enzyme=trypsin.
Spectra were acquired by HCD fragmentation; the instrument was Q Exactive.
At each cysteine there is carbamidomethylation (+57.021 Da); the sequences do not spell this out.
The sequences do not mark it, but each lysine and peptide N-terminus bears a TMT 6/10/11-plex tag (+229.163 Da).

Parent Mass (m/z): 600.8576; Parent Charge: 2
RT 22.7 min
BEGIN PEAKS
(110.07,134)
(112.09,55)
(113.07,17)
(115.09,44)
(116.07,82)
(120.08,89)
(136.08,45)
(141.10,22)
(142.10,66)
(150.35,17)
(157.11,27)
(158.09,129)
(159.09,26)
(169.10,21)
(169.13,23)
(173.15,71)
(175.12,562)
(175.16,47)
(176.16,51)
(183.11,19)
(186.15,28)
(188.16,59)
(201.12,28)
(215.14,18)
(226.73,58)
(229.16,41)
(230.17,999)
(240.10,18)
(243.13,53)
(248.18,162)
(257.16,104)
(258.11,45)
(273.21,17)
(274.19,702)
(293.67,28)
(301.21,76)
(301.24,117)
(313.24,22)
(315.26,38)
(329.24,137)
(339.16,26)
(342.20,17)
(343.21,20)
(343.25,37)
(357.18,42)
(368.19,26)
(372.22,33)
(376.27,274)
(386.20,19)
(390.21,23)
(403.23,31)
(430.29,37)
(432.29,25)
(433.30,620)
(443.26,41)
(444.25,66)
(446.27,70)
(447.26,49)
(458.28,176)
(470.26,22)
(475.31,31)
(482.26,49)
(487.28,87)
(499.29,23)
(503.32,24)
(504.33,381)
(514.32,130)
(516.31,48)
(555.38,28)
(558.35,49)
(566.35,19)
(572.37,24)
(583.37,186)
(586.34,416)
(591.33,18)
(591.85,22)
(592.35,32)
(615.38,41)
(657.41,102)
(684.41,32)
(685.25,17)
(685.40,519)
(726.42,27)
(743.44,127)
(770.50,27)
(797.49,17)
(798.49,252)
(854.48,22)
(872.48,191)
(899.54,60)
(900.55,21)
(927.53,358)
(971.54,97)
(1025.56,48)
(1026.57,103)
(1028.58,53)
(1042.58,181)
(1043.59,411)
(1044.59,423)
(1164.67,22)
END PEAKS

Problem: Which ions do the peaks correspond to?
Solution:
| m/z | ion |
|---|---|
| 175.12 | y1 |
| 274.19 | y2 |
| 403.23 | y3 |
| 516.31 | y4 |
| 615.38 | y5 |
| 743.44 | y6 |
| 372.22 | y6²⁺ |
| 872.48 | y7 |
| 329.24 | b1 |
| 458.28 | b2 |
| 586.34 | b3 |
| 685.40 | b4 |
| 798.49 | b5 |
| 927.53 | b6 |
| 157.11 | y1-H2O |
| 158.09 | y1-NH3 |
| 257.16 | y2-NH3 |
| 386.20 | y3-NH3 |
| 499.29 | y4-NH3 |
| 301.24 | a1 |
| 430.29 | a2 |
| 558.35 | a3 |
| 657.41 | a4 |
| 770.50 | a5 |
| 899.54 | a6 |
| 591.85 | prec-H2O²⁺ |
| 215.14 | internal-LE-CO |
| 240.10 | internal-EQ-H2O |
| 243.13 | internal-LE |
| 258.11 | internal-EQ |
| 339.16 | internal-EQV-H2O |
| 342.20 | internal-VLE |
| 357.18 | internal-EQV |
| 470.26 | internal-EQVL |
| 112.09 | imm R-NH3 |
| 230.17 | tag ion |
| 159.09 | y1-NH3 13C |
| 592.35 | prec-H2O²⁺ 13C |
| 900.55 | a6 13C |

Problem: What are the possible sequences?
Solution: VEQVLEVR [0.99]

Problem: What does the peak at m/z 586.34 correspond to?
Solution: It is b3 at m/z 586.34: the first 3 residues (VEQ), charge 1+.

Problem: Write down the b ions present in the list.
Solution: b1, b2, b3, b4, b5 and b6.

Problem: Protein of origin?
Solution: DNA-directed RNA polymerase subunit beta'' (rpoC2, P56764), residues 1144 to 1151.

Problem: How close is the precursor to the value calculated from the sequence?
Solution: Calculated m/z: 600.8611; error: -5.8 ppm.